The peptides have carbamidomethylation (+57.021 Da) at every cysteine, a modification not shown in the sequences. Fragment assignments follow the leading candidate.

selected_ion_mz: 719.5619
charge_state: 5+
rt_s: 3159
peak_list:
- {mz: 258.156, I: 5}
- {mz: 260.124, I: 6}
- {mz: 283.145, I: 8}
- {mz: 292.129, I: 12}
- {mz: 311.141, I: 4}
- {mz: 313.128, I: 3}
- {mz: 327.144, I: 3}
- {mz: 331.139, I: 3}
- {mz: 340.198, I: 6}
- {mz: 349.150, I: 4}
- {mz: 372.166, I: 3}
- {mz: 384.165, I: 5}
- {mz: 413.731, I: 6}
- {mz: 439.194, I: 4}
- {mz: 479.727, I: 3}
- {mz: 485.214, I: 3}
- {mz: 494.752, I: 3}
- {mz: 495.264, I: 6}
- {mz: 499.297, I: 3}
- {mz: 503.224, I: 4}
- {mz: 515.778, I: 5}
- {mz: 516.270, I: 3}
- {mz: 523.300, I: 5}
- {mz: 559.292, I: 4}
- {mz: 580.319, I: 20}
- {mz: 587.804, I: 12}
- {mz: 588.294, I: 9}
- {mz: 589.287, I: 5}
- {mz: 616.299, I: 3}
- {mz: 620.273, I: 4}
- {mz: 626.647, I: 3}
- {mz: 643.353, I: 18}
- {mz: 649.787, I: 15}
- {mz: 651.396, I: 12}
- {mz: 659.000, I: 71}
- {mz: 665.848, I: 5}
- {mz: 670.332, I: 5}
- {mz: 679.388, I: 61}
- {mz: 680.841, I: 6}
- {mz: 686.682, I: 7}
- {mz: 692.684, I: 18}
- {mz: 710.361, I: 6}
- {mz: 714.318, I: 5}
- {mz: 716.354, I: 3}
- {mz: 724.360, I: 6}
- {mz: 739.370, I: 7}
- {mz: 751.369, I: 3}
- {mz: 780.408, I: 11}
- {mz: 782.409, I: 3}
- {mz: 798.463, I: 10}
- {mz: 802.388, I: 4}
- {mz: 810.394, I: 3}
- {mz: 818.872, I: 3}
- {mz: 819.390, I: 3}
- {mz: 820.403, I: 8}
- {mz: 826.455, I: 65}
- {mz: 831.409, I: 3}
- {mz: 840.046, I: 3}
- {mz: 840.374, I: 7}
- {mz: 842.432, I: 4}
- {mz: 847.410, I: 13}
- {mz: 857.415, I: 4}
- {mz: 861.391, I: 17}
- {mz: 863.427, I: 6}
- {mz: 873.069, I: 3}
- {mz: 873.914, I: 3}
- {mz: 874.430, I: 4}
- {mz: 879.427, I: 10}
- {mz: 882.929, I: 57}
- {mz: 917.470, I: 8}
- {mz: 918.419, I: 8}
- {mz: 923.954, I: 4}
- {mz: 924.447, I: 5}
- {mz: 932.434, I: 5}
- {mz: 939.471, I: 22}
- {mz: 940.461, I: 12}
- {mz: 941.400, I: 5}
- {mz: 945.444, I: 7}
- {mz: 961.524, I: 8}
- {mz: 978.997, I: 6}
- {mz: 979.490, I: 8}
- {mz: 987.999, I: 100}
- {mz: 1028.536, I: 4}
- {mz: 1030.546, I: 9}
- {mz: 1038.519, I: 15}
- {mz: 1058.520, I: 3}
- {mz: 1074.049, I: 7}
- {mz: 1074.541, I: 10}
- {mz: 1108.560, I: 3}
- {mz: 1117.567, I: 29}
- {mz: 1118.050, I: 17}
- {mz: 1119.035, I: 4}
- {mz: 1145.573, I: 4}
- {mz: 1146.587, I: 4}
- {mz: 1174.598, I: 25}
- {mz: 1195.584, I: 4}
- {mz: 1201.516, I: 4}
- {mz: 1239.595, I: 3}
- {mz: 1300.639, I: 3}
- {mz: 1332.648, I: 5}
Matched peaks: 258.156 [b2]; 260.124 [int. SAT]; 283.145 [int. FY-CO]; 292.129 [int. YQ]; 311.141 [int. FY]; 313.128 [int. GWS-H2O]; 331.139 [int. GWS]; 340.198 [b7++]; 349.150 [int. YQG]; 372.166 [int. QGW]; 413.731 [b8++]; 439.194 [int. FYQ]; 495.264 [b9++]; 515.778 [y9++]; 523.300 [b5]; 559.292 [b10++]; 580.319 [b6]; 587.804 [b11++]; 626.647 [y18+++]; 643.353 [y6]; 651.396 [a7]; 659.000 [y19+++]; 670.332 [y12++]; 679.388 [b7]; 680.841 [b12++]; 692.684 [y20+++]; 716.354 [y21+++]; 724.360 [b13++]; 751.369 [b14-NH3++]; 780.408 [y7]; 798.463 [a8]; 810.394 [b15++]; 826.455 [b8]; 847.410 [y16++]; 873.914 [y17-H2O++]; 882.929 [y17++]; 917.470 [y8]; 939.471 [y18++]; 978.997 [y19-H2O++]; 979.490 [y19-NH3++]; 987.999 [y19++]; 1030.546 [y9]; 1038.519 [y20++]; 1074.049 [y21++]; 1108.560 [y22-H2O++]; 1117.567 [b10]; 1145.573 [y10]; 1174.598 [b11]
Possible peptides:
1) RTPPAGVFYQGWSATPIAN[-17.0265]GSLGHDIHHPRGDAK, fair, 70%
Observed mass: 3592.773 Da

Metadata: Peptides were produced with trypsin as the protease. Mass spectrometer: Q Exactive HF-X. Fragmentation method: HCD.